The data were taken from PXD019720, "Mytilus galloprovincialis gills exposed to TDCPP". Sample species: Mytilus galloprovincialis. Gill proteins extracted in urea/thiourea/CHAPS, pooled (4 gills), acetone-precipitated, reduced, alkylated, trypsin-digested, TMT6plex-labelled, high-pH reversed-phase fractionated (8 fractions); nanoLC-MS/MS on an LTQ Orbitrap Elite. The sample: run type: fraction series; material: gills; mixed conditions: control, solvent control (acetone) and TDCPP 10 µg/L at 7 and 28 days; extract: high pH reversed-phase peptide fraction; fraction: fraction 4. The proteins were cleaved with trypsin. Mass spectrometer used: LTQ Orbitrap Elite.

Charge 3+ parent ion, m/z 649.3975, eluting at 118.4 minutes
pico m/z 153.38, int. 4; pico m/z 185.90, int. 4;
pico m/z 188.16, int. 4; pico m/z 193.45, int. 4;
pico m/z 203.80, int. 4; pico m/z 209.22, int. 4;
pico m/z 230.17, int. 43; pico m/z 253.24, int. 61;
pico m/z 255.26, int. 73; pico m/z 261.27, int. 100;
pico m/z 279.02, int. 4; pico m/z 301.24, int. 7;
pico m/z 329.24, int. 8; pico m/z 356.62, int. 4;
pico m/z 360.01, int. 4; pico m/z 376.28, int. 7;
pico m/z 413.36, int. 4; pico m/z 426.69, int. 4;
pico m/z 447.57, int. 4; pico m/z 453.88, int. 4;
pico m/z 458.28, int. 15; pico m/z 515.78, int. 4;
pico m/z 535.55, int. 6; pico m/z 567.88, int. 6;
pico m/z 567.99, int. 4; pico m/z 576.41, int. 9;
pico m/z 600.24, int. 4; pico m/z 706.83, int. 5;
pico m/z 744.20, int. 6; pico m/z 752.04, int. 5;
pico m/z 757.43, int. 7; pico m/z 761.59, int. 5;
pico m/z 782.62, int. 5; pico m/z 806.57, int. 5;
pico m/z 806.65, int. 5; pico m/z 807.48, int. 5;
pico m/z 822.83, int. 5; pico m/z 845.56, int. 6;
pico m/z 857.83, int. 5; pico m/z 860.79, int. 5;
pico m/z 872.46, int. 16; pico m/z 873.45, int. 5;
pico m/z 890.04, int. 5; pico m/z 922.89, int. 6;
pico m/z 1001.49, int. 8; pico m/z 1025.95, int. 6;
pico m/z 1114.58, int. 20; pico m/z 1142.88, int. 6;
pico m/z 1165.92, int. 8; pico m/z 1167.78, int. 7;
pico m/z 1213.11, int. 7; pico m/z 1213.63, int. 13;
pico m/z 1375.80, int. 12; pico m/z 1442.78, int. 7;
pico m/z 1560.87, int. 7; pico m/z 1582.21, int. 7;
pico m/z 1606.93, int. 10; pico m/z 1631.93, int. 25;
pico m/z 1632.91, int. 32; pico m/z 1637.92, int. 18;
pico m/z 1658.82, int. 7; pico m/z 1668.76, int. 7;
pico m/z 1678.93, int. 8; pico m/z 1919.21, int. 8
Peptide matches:
  (tmt)-VEIGEDELVK(tmt)K(tmt)	confident
Formula: C79[13C]12H155N16[15N]3O26 | Theoretical neutral mass: 1945.1704 Da | Mass error: +0.1 ppm | Matched intensity: 22% | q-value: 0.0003 | Taxon: Mytilus galloprovincialis | Observed mass: 1945.171 Da | Residues the ladder does not order: G4-E5
Fragment ions:
intact tag 230.17
a1 301.24
b1 329.24
y1 376.28
b2 458.28
b5 757.43
b6 872.46
b7 1001.49
b8 1114.58
b9 1213.63
y8 1375.80